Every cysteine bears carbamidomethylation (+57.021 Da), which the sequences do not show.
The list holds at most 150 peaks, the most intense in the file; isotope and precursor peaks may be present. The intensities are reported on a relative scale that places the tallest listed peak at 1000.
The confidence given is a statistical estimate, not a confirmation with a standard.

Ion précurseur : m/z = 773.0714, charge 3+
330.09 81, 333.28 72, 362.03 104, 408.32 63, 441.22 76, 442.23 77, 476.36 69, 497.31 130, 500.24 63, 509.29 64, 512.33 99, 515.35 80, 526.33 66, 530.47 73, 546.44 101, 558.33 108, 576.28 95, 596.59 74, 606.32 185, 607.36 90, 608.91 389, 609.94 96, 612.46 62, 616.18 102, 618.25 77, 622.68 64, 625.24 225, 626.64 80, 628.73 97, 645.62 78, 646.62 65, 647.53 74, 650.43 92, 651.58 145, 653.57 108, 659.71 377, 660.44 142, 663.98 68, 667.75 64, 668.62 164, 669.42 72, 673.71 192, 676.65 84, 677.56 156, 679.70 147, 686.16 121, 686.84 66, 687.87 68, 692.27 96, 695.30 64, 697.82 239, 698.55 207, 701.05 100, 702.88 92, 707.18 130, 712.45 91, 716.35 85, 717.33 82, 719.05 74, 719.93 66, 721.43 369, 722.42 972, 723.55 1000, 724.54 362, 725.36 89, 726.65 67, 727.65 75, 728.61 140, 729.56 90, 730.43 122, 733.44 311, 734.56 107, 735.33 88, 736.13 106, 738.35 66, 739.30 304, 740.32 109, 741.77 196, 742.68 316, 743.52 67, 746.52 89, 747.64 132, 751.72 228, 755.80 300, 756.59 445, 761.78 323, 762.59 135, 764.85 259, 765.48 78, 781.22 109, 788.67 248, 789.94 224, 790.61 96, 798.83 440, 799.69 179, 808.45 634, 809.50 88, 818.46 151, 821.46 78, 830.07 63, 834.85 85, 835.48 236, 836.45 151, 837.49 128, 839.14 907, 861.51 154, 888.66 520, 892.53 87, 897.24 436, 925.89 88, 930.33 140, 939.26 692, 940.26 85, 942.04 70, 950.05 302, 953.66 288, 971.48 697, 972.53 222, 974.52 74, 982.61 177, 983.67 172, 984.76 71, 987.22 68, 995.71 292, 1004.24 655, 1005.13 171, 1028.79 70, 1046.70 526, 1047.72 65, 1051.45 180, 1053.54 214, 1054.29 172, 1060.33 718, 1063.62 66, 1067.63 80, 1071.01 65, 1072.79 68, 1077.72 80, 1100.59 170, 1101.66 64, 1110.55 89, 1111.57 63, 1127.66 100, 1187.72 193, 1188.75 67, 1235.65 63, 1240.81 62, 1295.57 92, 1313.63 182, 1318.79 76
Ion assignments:
y3 +HER	441.22
y4 +A	512.33
y6 +PL	722.42
y8 +FL	982.61
y11 +NGS	1240.81
y12 2+ +L	677.56
b6	650.43
b15 2+	798.83
b18 2+ +PLA	939.26
y5 or b12 2+	625.24
b13 2+ or y12-H2O 2+	668.62
y13 2+ or b14 2+	741.77
b8-NH3 or y7-NH3	818.46
y7 or b8	835.48
Candidate peptides:
1. IIGHNDKGELNGSFLPLAHER: 0.90
Mods: none
Elemental formula: C102H161N31O31
Theoretical neutral mass: 2316.1975 Da
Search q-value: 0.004
Organism: Staphylococcus aureus
Measured neutral mass: 2316.192 Da
Residues whose order the peaks leave open: I1-D6, K7-E9, N11-S13, F14-L15, P16-L17, H19-R21

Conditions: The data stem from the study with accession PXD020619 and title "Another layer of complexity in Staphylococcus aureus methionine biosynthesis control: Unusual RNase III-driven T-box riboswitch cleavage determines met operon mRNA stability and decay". The sample was obtained from Staphylococcus aureus subsp. aureus str. Newman. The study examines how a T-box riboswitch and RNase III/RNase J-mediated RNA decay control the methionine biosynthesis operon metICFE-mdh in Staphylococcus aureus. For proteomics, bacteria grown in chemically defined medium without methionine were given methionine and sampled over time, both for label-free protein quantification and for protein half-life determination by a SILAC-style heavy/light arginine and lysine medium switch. Proteins were digested with trypsin. Acquired with CID fragmentation. The fragment scans are low resolution (about ±0.5 m/z).